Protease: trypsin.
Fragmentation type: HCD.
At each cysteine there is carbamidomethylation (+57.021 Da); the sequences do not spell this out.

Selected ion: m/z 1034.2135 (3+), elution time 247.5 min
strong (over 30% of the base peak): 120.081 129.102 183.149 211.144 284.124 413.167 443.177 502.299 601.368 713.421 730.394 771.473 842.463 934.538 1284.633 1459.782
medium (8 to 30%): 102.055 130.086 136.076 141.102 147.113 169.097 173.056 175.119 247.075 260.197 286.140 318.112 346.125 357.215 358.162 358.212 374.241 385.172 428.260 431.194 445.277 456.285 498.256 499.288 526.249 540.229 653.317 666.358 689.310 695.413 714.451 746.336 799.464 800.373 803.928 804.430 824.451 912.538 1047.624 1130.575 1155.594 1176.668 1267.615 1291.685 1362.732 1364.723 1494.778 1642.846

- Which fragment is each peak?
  {"147.113": "y1+ +K", "260.197": "y2+ +L", "374.241": "y3+ +N", "445.277": "y4+ +A", "502.299": "y5+ +G", "601.368": "y6+ +V", "714.451": "y7+ +I", "771.473": "y8+ +G", "934.538": "y9+ +Y", "1047.624": "y10+ +L", "1176.668": "y11+ +E", "1291.685": "y12+ +D", "1362.732": "y13+ +A", "1459.782": "y14+ +P", "730.394": "y14++", "803.928": "y15++ +F", "499.288": "b4+", "713.421": "b6+ +TI", "357.215": "b6++", "842.463": "b7+ +E", "1155.594": "b10+ +PSE", "1284.633": "b11+ +E", "1494.778": "b13+ +PL", "129.102": "y1-H2O+", "130.086": "y1-NH3+", "695.413": "b6-H2O+", "824.451": "b7-H2O+", "1267.615": "b11-NH3+", "141.102": "internal-PA-CO", "169.097": "internal-PA", "183.149": "internal-PL-CO", "211.144": "internal-PL", "284.124": "internal-PAD", "346.125": "internal-SEE", "358.162": "internal-DEL", "358.212": "internal-PLF", "413.167": "internal-PADE", "431.194": "internal-FPAD", "443.177": "internal-EPSE", "526.249": "internal-PADEL", "540.229": "internal-PSEEP", "653.317": "internal-PSEEPL", "102.055": "immonium E", "120.081": "immonium F", "136.076": "immonium Y", "804.430": "y15++ M+1"}

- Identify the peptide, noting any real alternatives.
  {"(+43.01)-KLDVTIEPSEEPLFPADELYGIVGANLK": 0.99}